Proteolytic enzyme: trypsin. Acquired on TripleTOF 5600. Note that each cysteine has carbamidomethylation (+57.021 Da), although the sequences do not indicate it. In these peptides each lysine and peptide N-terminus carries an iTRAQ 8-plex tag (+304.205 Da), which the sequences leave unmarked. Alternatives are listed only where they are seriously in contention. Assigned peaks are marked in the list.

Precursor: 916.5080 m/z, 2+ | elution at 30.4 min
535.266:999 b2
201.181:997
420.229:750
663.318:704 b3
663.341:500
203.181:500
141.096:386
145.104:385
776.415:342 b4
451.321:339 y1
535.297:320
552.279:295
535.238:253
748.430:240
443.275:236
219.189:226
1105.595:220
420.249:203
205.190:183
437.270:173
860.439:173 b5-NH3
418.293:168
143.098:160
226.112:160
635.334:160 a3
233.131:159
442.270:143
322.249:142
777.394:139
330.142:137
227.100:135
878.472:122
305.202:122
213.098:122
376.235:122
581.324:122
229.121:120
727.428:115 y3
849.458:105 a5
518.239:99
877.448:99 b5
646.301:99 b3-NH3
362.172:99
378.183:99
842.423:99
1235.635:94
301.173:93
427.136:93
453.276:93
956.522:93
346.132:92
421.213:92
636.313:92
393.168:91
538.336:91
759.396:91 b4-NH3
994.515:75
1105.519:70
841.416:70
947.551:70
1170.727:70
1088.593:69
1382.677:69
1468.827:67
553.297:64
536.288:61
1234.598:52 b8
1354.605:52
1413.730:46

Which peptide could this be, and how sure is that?
DDQITLDEFK (99%)

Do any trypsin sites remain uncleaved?
Zero missed sites.

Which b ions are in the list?
b2, b3, b4, b5 and b8.

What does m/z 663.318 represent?
The signal at m/z 663.318 is annotated b3: the first 3 residues (DDQ), charge 1+.

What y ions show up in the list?
y1 and y3.